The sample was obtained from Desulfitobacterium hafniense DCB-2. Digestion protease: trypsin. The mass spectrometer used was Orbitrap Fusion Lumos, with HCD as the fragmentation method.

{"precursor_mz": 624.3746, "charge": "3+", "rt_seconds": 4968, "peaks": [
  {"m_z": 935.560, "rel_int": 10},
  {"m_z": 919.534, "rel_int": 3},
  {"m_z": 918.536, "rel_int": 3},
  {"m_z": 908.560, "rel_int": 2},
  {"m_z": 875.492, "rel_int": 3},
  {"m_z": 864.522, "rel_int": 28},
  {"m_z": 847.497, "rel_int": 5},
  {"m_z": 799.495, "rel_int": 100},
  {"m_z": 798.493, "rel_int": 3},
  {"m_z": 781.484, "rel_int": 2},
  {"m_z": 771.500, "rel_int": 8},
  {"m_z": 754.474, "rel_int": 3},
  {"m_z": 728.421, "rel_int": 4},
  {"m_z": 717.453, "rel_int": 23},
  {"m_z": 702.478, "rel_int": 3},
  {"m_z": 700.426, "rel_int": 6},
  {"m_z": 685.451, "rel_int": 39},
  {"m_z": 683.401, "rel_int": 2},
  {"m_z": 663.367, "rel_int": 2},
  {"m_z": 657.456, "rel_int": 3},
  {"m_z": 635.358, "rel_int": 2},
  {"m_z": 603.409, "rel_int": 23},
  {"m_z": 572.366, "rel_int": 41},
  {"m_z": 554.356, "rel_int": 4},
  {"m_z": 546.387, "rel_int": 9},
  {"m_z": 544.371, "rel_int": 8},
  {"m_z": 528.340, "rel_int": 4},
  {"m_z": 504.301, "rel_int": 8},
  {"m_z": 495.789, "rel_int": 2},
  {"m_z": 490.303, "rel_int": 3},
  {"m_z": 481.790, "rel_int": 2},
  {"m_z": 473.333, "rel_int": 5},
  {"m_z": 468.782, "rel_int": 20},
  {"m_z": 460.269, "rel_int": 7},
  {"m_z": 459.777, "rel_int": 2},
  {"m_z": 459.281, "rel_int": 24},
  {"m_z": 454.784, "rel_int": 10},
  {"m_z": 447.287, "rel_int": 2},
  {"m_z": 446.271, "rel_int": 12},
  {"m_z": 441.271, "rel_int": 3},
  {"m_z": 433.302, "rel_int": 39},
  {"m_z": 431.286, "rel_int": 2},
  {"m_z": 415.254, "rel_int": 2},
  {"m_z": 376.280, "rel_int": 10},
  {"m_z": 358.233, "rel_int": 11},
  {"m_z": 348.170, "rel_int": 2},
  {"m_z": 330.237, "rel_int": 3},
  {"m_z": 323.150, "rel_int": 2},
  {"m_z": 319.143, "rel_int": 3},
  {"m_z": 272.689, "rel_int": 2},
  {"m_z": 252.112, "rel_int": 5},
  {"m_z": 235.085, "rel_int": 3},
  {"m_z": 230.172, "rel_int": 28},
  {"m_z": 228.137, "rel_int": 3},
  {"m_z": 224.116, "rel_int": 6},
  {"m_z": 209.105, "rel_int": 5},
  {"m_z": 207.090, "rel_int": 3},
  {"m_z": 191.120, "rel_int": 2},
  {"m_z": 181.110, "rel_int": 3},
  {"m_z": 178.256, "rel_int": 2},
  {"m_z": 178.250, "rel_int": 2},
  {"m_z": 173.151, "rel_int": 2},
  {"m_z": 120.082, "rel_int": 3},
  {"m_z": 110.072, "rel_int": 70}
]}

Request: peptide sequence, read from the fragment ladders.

With m/z 624.3746 and charge 3+, the precursor has a neutral mass of 1870.102 Da.

Beginning at water plus a proton (19.018), read the y ions from the C-terminus:
y1 376.280: +357.262 = K(+229.16)
y2 433.302: +57.022 = G
y3 546.387: +113.085 = L/I
y4 603.409: +57.022 = G
y5 717.453: +114.044 = N
y6 864.522: +147.069 = F
y7 935.560: +71.038 = A
Gap between the last y ion and the whole peptide (MH+): 935.55 = unidentified residues

The b series is read from the N-terminus and starts from a proton (1.007):
b1 358.233: +357.226 = Q with the terminal +229.16
b2 459.281: +101.048 = T
b3 572.366: +113.085 = L/I
b4 685.451: +113.085 = L/I
b5 799.495: +114.044 = N

Given the precursor mass, the b ion at 799.495 and the y ion at 935.560 break bonds that are 137.06 apart: H

The matching peptide is [TMT6plex]-QTIINHAFNGIGK[TMT6plex]; 1870.083 Da is its calculated mass. Caveat: nothing in these steps tells L from I.

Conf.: very strong, 99%
Ion assignments: 799.495 is b5; 110.072 is H immonium; 572.366 is b3; 433.302 is y2; 685.451 is b4; 864.522 is y6; 230.172 is intact tag; 459.281 is b2; 717.453 is y5; 603.409 is y4; 468.782 is b6^2+; 358.233 is b1; 935.560 is y7; 376.280 is y1; 546.387 is y3; 544.371 is a3; 504.301 is b7^2+; 771.500 is a5; 460.269 is b6-17^2+; 700.426 is y5-17; 224.116 is int(NH-28); 847.497 is y6-17; 252.112 is int(NH); 209.105 is int(HA); 554.356 is b3-18; 441.271 is b2-18; 120.082 is F immonium; 330.237 is a1; 181.110 is int(HA-28); 919.534 is b6-17; 657.456 is a4; 319.143 is int(FNG); 228.137 is int(IN); 918.536 is b6-18; 431.286 is a2; 495.789 is b7-17^2+; 323.150 is int(NHA); 781.484 is b5-18; 663.367 is b10^2+; 459.777 is b6-18^2+